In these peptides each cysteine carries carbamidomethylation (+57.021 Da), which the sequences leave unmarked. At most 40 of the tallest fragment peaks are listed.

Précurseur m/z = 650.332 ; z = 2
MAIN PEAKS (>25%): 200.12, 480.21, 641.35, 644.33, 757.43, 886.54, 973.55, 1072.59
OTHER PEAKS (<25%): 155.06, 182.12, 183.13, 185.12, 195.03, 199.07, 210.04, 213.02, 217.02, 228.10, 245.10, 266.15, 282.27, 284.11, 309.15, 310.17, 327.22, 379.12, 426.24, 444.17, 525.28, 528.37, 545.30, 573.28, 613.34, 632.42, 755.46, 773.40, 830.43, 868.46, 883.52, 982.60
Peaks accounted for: 185.12 = y1; 284.11 = y2; 444.17 = y3; 573.28 = y4; 644.33 = y5; 757.43 = y6; 379.12 = y6++; 886.54 = y7; 973.55 = y8; 1072.59 = y9; 228.10 = b2; 327.22 = b3; 266.15 = y2-H2O; 426.24 = y3-H2O; 868.46 = y7-H2O; 210.04 = b2-H2O; 309.15 = b3-H2O; 525.28 = b5-H2O; 200.12 = a2; 641.35 = prec-H2O++
Candidate: QVVSELAECVR[Label:13C(6)15N(4)]
Conf.: near certain
Alternatives: nothing close
PTMs: a heavy SILAC label on R11
Chemical formula: C47[13C]6H92N12[15N]4O19S
Calculated monoisotopic mass: 1298.6528 Da
Backbone bonds with an ion: 9 of 10
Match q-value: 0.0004
Protein match: Gem-associated protein 4 (GEMIN4, P57678)
Organism: Homo sapiens
Order not fixed by the main ion series: Q1-V2

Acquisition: Species of origin: Homo sapiens. The sample: strain: HEK293 Flp-In T-REx; material: whole cell lysate; medium: SILAC DMEM high glucose with 10% dialyzed FBS; time: 72 h after siRNA transfection; silac mix: TRABD siRNA versus non-targeting siRNA. Proteins were proteolysed with trypsin. Precursors were fragmented using HCD; instrument: Orbitrap Ascend. Expect fragment mass errors of up to 0.5 m/z.